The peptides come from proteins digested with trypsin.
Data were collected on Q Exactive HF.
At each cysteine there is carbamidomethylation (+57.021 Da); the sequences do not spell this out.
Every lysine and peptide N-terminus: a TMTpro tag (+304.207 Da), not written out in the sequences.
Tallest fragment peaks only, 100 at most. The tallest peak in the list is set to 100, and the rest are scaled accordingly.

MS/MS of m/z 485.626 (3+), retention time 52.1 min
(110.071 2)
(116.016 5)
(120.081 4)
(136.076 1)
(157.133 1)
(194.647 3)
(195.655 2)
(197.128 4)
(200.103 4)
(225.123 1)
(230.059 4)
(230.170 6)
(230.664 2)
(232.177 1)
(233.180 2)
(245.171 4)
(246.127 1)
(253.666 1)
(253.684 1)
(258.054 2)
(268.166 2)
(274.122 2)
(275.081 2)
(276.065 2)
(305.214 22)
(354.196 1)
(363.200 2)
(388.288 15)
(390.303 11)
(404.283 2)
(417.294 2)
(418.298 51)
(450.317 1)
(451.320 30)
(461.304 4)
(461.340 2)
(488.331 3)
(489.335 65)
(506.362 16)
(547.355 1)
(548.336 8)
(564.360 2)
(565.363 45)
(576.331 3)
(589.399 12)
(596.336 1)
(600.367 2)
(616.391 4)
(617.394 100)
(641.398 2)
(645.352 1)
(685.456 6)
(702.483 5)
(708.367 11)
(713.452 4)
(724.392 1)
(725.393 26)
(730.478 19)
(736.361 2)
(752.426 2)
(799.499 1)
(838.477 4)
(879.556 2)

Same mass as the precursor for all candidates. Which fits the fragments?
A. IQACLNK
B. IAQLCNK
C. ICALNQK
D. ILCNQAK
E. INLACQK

The answer is B. Matches (b and y ions) = 5 for A, 9 for B, 2 for C, 2 for D and 2 for E.

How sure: high
Peak annotations:
200.103 → int. AQ
246.127 → int. LC-CO
274.122 → int. LC
275.081 → int. CN
305.214 → cleaved tag
363.200 → y3++
390.303 → a1+
418.298 → b1+
451.320 → y1+
461.340 → a2+
489.335 → b2+
547.355 → y2-H2O+
548.336 → y2-NH3+
565.363 → y2+
589.399 → a3+
600.367 → b3-NH3+
617.394 → b3+
702.483 → a4+
708.367 → y3-NH3+
713.452 → b4-NH3+
725.393 → y3+
730.478 → b4+
838.477 → y4+